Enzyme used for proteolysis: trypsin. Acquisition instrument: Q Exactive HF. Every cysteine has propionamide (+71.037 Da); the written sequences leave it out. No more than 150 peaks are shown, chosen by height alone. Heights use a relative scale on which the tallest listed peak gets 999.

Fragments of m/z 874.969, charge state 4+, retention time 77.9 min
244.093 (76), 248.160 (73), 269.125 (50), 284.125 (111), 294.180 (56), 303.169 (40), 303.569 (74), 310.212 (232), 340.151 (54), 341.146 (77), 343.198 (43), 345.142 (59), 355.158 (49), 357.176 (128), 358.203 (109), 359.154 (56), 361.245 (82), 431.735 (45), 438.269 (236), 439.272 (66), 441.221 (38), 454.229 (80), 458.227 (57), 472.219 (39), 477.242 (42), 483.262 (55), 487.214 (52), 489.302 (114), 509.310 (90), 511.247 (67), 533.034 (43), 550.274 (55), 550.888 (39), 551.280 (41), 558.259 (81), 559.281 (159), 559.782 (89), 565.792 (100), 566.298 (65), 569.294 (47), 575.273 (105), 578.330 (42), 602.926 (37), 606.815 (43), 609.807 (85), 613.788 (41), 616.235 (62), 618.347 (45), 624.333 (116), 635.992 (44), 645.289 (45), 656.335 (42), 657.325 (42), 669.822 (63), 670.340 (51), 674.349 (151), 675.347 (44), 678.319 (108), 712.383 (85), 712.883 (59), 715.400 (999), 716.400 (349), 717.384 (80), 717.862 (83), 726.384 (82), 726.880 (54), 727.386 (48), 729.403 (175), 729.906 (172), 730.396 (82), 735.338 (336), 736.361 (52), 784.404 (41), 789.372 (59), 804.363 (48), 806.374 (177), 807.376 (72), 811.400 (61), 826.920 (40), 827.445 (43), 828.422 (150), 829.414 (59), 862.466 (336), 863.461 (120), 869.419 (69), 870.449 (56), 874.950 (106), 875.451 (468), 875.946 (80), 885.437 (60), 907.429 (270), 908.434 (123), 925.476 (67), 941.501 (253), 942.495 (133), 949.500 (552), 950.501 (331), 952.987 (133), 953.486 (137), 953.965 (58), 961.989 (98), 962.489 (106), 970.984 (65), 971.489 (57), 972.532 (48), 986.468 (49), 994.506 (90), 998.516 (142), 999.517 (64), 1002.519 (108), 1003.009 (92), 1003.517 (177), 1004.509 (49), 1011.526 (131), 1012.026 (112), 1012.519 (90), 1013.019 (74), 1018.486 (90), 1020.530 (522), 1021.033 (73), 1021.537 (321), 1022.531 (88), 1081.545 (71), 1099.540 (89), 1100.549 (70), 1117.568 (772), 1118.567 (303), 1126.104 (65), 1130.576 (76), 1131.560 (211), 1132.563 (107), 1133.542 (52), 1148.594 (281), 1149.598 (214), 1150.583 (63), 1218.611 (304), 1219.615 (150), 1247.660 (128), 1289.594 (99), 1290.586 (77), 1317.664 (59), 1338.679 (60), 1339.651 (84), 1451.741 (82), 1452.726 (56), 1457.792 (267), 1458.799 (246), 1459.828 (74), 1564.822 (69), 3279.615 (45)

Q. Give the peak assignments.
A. 248.160 = y2 +TK, 361.245 = y3 +L, 489.302 = y5 +GA, 618.347 = y6 +E, 715.400 = y7 +P, 358.203 = y7(2+), 862.466 = y8 +F, 431.735 = y8(2+), 949.500 = y9 +S, 1020.530 = y10 +A, 1148.594 = y11 +Q, 1247.660 = y12 +V, 624.333 = y12(2+), 1457.792 = y14 +PL, 729.403 = y14(2+), 828.422 = b7, 941.501 = b8 +I, 998.516 = b9 +G, 1338.679 = b13, 669.822 = b13(2+), 1451.741 = b14 +I, 726.384 = b14(2+), 1564.822 = b15 +L, 970.984 = b19(2+), 1002.519 = y10-H2O, 1003.517 = y10-NH3, 1130.576 = y11-H2O, 1131.560 = y11-NH3, 565.792 = y11-H2O(2+), 569.294 = b5-NH3, 811.400 = b7-NH3, 717.384 = b14-H2O(2+), 717.862 = b14-NH3(2+), 961.989 = b19-H2O(2+), 1011.526 = b20-H2O(2+), 870.449 = p-H2O(4+), 244.093 = EGG internal, 284.125 = GPE internal, 310.212 = VPL internal, 341.146 = GPEG internal, 343.198 = GALT internal, 345.142 = QES internal, 355.158 = PEGA internal, 357.176 = EGGI internal, 438.269 = PLVQ internal, 454.229 = PEGGI internal, 509.310 = PLVQA internal, 439.272 = PLVQ internal isotope, 566.298 = y11-H2O(2+) isotope, 716.400 = y7 isotope, 726.880 = b14(2+) isotope, 727.386 = b14(2+) 2nd isotope, 729.906 = y14(2+) isotope, 950.501 = y9 isotope, 962.489 = b19-H2O(2+) isotope, 971.489 = b19(2+) isotope, 999.517 = b9 isotope, 1012.026 = b20-H2O(2+) isotope, 1021.537 = y10 isotope, 1132.563 = y11-NH3 isotope, 1149.598 = y11 isotope, 1458.799 = y14 isotope

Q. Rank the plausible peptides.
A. IKQESNQIGPEGGILSSTTVPLVQASFPEGALTK (confident, 99%)

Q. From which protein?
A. Ankyrin 3 (ANK3, A0AAA9RXF1), residues 1140 to 1173.

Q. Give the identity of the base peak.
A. Ion y7 is the peak at m/z 715.400: the last 7 residues (PEGALTK), charge 1+.

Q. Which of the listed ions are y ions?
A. y2, y3, y5, y6, y7, y8, y9, y10, y11, y12 and y14.